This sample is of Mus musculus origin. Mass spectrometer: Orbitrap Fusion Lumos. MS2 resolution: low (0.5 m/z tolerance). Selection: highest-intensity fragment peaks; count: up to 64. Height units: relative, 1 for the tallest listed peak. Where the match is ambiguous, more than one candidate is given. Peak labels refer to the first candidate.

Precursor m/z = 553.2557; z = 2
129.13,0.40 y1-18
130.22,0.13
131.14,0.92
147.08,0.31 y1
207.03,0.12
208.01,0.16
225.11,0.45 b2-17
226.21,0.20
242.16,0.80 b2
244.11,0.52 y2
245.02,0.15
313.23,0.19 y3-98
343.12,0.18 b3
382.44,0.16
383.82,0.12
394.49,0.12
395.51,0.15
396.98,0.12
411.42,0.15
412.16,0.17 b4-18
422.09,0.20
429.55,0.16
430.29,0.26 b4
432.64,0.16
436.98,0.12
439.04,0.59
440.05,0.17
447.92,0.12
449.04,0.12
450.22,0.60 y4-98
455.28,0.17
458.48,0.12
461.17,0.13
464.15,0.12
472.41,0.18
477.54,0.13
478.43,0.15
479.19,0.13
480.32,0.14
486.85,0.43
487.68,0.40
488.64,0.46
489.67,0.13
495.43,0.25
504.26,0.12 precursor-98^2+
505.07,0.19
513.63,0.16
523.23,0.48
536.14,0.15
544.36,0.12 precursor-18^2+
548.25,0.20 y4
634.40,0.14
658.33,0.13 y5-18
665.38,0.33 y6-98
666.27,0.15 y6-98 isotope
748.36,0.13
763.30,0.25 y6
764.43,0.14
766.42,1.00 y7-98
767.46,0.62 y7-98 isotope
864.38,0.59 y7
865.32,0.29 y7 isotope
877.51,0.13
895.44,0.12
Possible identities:
* LQTSQHS[Phospho]PK, probability 99%
Modifications: phosphorylation on S7
Formula: C43H73N14O18P
Calculated monoisotopic mass: 1104.4965 Da
Precursor error: +0.3 ppm
Cleavages seen: 6 of 8
Organism: Mus musculus
Measured neutral mass: 1104.497 Da